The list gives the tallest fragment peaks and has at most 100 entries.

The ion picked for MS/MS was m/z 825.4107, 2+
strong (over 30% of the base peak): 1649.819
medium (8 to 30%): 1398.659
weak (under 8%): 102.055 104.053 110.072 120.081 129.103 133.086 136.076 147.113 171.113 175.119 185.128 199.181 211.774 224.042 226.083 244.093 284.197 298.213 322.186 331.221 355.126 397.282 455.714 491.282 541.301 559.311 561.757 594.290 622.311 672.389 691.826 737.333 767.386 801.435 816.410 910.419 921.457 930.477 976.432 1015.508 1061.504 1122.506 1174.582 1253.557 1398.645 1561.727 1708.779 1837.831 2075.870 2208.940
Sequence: AILVMPDTMSMERR
ID confidence: 99%
Modified residues: none
Molecular formula: C68H120N20O21S3
Cleavages seen: 7 of 13
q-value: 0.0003
Protein match: Cysteine synthase (cysK, P37887)
Location: 91-104
Order taken from the database: A1-I2, P6-D7, T8-E12
What each peak is: 175.119 [y(1)], 331.221 [y(2)], 910.419 [y(7)], 455.714 [y(7)++], 1122.506 [y(9)], 561.757 [y(9)++], 1253.557 [y(10)], 185.128 [b(2)], 298.213 [b(3)], 397.282 [b(4)], 816.410 [precursor-H2O++], 1649.819 [precursor], 102.055 [immonium E], 104.053 [immonium M]

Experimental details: The sample originates from Bacillus subtilis subsp. subtilis str. 168. Conditions of this sample: strain: 168. Peptides were generated by digestion with trypsin. MS/MS acquired on Q Exactive.